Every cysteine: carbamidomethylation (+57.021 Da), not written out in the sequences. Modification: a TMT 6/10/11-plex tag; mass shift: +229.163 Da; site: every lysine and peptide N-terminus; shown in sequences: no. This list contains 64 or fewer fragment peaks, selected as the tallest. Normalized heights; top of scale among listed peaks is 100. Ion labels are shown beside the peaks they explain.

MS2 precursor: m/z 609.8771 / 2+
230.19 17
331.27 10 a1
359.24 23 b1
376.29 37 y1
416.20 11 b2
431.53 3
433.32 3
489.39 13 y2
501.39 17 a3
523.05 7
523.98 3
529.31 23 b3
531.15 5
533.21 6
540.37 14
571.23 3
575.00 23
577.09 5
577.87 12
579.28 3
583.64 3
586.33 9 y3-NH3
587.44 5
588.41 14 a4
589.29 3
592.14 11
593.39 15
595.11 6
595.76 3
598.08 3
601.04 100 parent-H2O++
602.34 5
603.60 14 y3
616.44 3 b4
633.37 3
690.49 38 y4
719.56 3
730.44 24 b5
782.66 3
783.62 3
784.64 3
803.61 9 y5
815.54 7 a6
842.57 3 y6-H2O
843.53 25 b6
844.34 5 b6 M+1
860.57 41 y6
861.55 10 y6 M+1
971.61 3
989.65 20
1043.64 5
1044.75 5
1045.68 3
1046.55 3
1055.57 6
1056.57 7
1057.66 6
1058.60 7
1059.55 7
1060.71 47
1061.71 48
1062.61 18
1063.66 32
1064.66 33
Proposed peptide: EGLSNIK
Chance of being right: 0.99
Modified residues: only the fixed ones
Chemical formula: C48[13C]8H97N11[15N]2O16
Error: +0.9 ppm
Intensity explained: 51%
Bond coverage: 6 of 6
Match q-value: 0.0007
Protein's organism: Homo sapiens
Stretches of unproven order: none

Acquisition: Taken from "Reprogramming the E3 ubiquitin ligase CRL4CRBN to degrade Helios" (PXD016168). Sample source (organism): Homo sapiens. Sample details: run type: fraction series; strain: Jurkat; material: cells; health: T-cell acute lymphoblastic leukemia cell line; time: 4 hours; tmt channels: vehicle (DMSO) x3, ALV1 1 µM, ALV2 1 µM; fraction: 22. The peptides result from digestion with trypsin. Instrument and fragmentation method: Orbitrap Fusion Lumos, CID. Low-resolution MS/MS; allow 0.5 m/z on fragment masses.